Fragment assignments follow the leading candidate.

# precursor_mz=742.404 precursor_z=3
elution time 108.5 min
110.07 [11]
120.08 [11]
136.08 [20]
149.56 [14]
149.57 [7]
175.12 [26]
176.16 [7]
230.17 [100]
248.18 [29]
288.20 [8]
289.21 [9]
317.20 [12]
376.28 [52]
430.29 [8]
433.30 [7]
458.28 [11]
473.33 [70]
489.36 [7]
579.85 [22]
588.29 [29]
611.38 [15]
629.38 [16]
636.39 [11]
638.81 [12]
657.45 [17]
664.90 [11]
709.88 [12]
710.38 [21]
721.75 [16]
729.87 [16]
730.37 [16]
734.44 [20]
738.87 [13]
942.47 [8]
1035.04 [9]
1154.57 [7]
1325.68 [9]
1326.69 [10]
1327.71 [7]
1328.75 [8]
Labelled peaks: 376.28 is y1 +K[TMT6plex], 473.33 is y2 +P, 636.39 is y3 +Y, 588.29 is b8^2+, 638.81 is b9^2+ +T, 738.87 is b11^2+ +VT, 729.87 is b11-H2O^2+, 136.08 is immonium Y, 230.17 is tag ion, 730.37 is b11-H2O^2+ 13C
Likeliest peptide: [TMT6plex]-MRPPEGYDTVTLYPK[TMT6plex] (0.99)
Mods: a TMT 6/10/11-plex tag on the N-terminus and a TMT 6/10/11-plex tag on K15 | Monoisotopic mass: 2224.1968 Da | Matched intensity: 48% | Backbone bonds with an ion: 6 of 14 | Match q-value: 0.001 | Order not shown by the fragments: M1-D8, V10-T11

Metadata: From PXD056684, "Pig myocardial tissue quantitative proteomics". Sample: Sus scrofa domesticus. Experimental condition: strain: Large White; material: myocardial tissue. Proteins were proteolysed with trypsin. Run on Orbitrap Fusion, fragmented with HCD.